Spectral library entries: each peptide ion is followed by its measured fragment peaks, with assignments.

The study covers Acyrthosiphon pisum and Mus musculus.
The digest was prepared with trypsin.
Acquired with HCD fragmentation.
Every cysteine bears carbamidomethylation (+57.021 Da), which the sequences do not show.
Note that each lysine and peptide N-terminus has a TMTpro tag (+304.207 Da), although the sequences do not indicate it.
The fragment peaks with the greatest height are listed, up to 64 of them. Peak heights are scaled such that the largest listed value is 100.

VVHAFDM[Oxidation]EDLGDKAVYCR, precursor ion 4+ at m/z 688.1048
110.071 <100.0> = immonium H
120.081 <10.3> = immonium F
136.076 <4.1> = immonium Y
175.119 <10.2> = y1
191.118 <4.2>
209.103 <4.1> = HA internal
230.170 <6.2>
298.714 <3.2>
305.214 <5.7> = whole tag
306.711 <5.4>
320.207 <2.8>
320.709 <58.5> = b3++
335.150 <3.1> = y2
356.227 <21.9> = b4++
376.288 <6.2> = a1
388.288 <3.5>
404.283 <27.1> = b1
415.764 <4.1>
429.762 <3.8> = b5++
475.357 <3.6> = a2
487.275 <18.0> = b6++
498.213 <9.2> = y3
502.348 <3.4>
503.351 <87.2> = b2
528.794 <3.6>
550.814 <12.8> = y6++
560.793 <2.7> = b7++
597.281 <4.7> = y4
612.415 <4.5> = a3
636.838 <11.3> = y8++
640.410 <13.9> = b3
650.828 <7.1>
663.844 <3.1>
668.318 <6.4> = y5
672.103 <2.9> = parent-CH4SO++++
672.355 <5.5> = parent-CH4SO++++ iso1
672.606 <3.4> = parent-CH4SO++++ iso2
682.827 <6.3> = b9++
693.380 <17.6> = y9++
711.447 <5.3> = b4
750.893 <9.1> = y10++
815.415 <9.5> = y11++
844.097 <3.3>
844.430 <5.9>
856.933 <10.3> = y12-CH4SO++
888.932 <2.9> = y12++
914.447 <13.2>
945.506 <4.8>
946.945 <3.5>
987.982 <11.5> = y14-CH4SO++
1019.980 <3.1> = y14++
1023.500 <8.3>
1117.551 <3.6>
1220.561 <3.0>
1230.636 <5.3>
1231.636 <6.0>
1345.662 <2.8>
1475.707 <2.7>
1557.744 <3.3>
1558.744 <3.8>
1672.772 <3.3>
1673.770 <4.3>
1819.837 <3.5>
1891.872 <2.7> = y13
Conf.: 99%

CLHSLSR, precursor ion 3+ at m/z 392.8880
110.071 <100.0> = immonium H
112.087 <3.1> = immonium R-NH3
115.021 <2.3>
115.087 <2.1>
116.016 <7.6>
116.071 <2.8>
120.069 <2.7>
120.081 <1.4>
136.076 <2.5>
151.096 <1.4>
158.092 <5.9> = y1-NH3
160.043 <3.3>
161.624 <1.5>
166.061 <1.6>
173.128 <6.4> = SL-CO internal
175.119 <17.3> = y1
181.086 <4.7>
182.089 <6.0>
183.149 <1.9>
201.123 <4.3> = SL internal
202.119 <1.6>
219.129 <2.4>
223.155 <1.9> = LH-CO internal
225.098 <4.3> = HS internal
230.170 <1.8>
236.082 <1.5>
245.124 <11.6> = y2-NH3
248.194 <2.1>
251.150 <2.6> = LH internal
262.151 <6.1> = y2
291.161 <6.2> = y5-H2O++
300.167 <9.4> = y5++
305.215 <5.4> = whole tag
322.241 <8.2>
338.183 <1.9> = LHS internal
344.200 <12.8>
358.196 <4.1> = b3++
374.236 <7.8>
375.235 <11.8> = y3
386.884 <5.6> = parent-H2O+++
401.714 <3.2> = b4++
432.257 <1.6>
436.725 <1.5>
437.250 <11.2> = a1
444.257 <6.7> = y4-H2O
445.239 <2.5> = y4-NH3
451.320 <2.4>
462.267 <69.5> = y4
464.242 <2.6>
465.245 <61.0> = b1
472.252 <2.7>
474.303 <4.4>
487.320 <4.0>
511.269 <3.0>
550.334 <14.0> = a2
564.288 <1.4>
578.329 <26.6> = b2
581.315 <7.1> = y5-H2O
582.294 <2.4> = y5-NH3
587.388 <3.1>
599.326 <33.2> = y5
694.399 <3.5> = y6-H2O
712.410 <17.7> = y6
872.441 <6.9>
Conf.: 99%